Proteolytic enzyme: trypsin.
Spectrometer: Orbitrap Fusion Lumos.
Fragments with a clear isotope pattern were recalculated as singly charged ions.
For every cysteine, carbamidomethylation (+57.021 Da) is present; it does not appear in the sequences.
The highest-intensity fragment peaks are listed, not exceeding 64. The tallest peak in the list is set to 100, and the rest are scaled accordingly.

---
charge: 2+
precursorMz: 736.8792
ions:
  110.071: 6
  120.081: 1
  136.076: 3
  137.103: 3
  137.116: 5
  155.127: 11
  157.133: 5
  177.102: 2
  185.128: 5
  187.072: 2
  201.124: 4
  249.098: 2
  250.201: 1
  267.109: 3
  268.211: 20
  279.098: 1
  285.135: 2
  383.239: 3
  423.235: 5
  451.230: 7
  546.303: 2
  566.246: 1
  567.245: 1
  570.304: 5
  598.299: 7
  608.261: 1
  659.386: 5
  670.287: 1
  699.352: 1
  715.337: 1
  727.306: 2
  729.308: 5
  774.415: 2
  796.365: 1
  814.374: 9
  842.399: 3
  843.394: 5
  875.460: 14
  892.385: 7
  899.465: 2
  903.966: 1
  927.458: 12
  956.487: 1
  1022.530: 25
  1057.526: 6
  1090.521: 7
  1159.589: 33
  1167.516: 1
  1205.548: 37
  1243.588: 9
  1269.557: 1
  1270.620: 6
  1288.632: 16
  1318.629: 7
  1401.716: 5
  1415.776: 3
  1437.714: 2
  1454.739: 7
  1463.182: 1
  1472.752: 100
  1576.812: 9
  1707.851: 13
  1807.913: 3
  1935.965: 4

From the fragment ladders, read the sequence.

The 2+ precursor at m/z 736.8792 corresponds to a neutral mass of 1471.744 Da.

The y series is read from the C-terminus and starts from water plus a proton (19.018):
y1 155.127: +136.109 = K(+8.01)
y2 268.211: +113.084 = L/I
y3 383.239: +115.028 = D
y4 546.303: +163.064 = Y
y5 659.386: +113.083 = L/I
y6 774.415: +115.029 = D
y7 875.460: +101.045 = T
y8 1022.530: +147.070 = F
y9 1159.589: +137.059 = H
y10 1288.632: +129.043 = E
y11 1401.716: +113.084 = L/I
Gap between the last y ion and the whole peptide (MH+): 71.04 = A

b ions: N-terminus first, starting mass one proton (1.007):
b2 185.128: +184.121 = a gap consistent with A + L/I
b4 451.230: +266.102 = a gap consistent with E + H
b5 598.299: +147.069 = F
b6 699.352: +101.053 = T
b7 814.374: +115.022 = D
b8 927.458: +113.084 = L/I
b9 1090.521: +163.063 = Y
b10 1205.548: +115.027 = D
b11 1318.629: +113.081 = L/I
Last b ion to whole peptide (MH+, less water): 136.11 = K(+8.01)

The spectrum matches ALEHFTDLYDIK[Label:13C(6)15N(2)], whose calculated mass is 1471.744 Da. The ladders do not distinguish L from I.

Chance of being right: 0.99
Fragment matches: 1472.752 -> precursor, 1205.548 -> b10, 1159.589 -> y9, 1022.530 -> y8, 268.211 -> y2, 1288.632 -> y10, 875.460 -> y7, 927.458 -> b8, 155.127 -> y1, 814.374 -> b7, 598.299 -> b5, 1090.521 -> b9, 1318.629 -> b11, 451.230 -> b4, 110.071 -> immonium H, 1270.620 -> y10-H2O, 570.304 -> a5, 137.116 -> y1-H2O, 157.133 -> a2, 1401.716 -> y11, 659.386 -> y5, 423.235 -> a4, 185.128 -> b2, 383.239 -> y3, 136.076 -> immonium Y, 267.109 -> EH internal, 774.415 -> y6, 546.303 -> y4, 285.135 -> HF internal, 249.098 -> EH-H2O internal, 899.465 -> a8, 796.365 -> b7-H2O, 279.098 -> YD internal, 699.352 -> b6, 120.081 -> immonium F, 250.201 -> y2-H2O